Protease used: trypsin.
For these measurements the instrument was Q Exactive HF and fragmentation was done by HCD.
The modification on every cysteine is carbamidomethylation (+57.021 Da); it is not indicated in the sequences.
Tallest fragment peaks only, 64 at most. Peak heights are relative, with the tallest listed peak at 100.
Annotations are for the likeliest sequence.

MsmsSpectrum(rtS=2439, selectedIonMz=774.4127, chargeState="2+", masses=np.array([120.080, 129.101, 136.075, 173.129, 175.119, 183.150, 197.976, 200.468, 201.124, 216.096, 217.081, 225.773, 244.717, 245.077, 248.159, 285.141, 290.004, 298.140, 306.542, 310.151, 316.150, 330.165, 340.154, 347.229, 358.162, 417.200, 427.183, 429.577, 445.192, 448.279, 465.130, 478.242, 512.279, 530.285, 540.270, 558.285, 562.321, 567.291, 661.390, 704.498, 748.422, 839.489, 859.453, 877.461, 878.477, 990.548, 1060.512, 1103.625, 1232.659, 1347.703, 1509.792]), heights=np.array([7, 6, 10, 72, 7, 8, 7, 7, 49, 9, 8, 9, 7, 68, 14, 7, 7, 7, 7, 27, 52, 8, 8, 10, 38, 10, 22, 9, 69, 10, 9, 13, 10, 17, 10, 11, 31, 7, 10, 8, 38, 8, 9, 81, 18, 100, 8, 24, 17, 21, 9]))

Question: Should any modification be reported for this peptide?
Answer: No modification to report.

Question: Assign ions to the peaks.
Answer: 129.101: y1-H2O | 173.129: a2 | 201.124: b2 | 216.096: internal-NT | 217.081: internal-ES | 245.077: internal-DE | 248.159: y2 | 298.140: b3-H2O | 316.150: b3 | 330.165: internal-IES | 340.154: internal-LDE-H2O | 347.229: y3 | 358.162: internal-LDE | 417.200: a4 | 427.183: b4-H2O | 445.192: b4 | 448.279: y4 | 530.285: a5 | 540.270: b5-H2O | 558.285: b5 | 562.321: y5 | 661.390: y6 | 748.422: y7 | 859.453: y8-H2O | 877.461: y8 | 990.548: y9 | 1103.625: y10 | 1232.659: y11 | 1347.703: y12

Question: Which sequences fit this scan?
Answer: {"SLDEIIESVNTVTK": "99%"}